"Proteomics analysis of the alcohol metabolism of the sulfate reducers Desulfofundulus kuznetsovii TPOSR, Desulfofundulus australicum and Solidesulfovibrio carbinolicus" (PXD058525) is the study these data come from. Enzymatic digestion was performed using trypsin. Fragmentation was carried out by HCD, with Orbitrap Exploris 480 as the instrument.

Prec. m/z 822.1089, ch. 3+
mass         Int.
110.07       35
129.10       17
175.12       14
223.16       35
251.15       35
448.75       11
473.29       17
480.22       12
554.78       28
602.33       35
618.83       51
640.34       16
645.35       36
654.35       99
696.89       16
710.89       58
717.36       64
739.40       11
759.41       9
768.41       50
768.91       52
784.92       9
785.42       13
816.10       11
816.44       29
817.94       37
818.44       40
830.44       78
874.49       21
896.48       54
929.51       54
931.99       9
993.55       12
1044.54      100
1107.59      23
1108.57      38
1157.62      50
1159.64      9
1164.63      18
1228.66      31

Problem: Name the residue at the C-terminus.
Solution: R, that is, arginine.

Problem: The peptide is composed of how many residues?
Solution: Residues: 22.

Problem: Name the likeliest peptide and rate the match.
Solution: HINDRFLPDKAIDVIDEAGAVR, confident

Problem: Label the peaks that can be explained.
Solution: 1044.54 y10, 654.35 b11^2, 830.44 y8, 717.36 y7, 710.89 b12^2, 896.48 b7, 929.51 y9, 768.91 b13^2 M+1, 618.83 b10^2, 768.41 b13^2, 1157.62 y11, 818.44 b14^2 M+1, 817.94 b14^2, 645.35 b11-18^2, 251.15 b2, 223.16 a2, 110.07 immonium H, 602.33 y6, 1228.66 y12, 816.44 p-17^3, 554.78 b9^2, 1107.59 y20^2, 874.49 b15^2, 473.29 y5, 175.12 y1, 785.42 y15^2 M+1, 480.22 b4, 448.75 b7^2, 816.10 p-18^3, 784.92 y15^2, 931.99 b16^2

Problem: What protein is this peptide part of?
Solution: ATP-dependent Clp protease ATP-binding subunit ClpA (clpA, A0A4P6HKV8, Solidesulfovibrio carbinolicus), residues 384 to 405.

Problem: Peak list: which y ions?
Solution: y1, y5, y6, y7, y8, y9, y10, y11, y12, y15 and y20.

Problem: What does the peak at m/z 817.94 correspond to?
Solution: At m/z 817.94 the ion is b14^2, which denotes the first 14 residues (HINDRFLPDKAIDV), charge 2+.

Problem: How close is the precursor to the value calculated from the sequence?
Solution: Computed m/z 822.1030, giving +7.2 ppm error.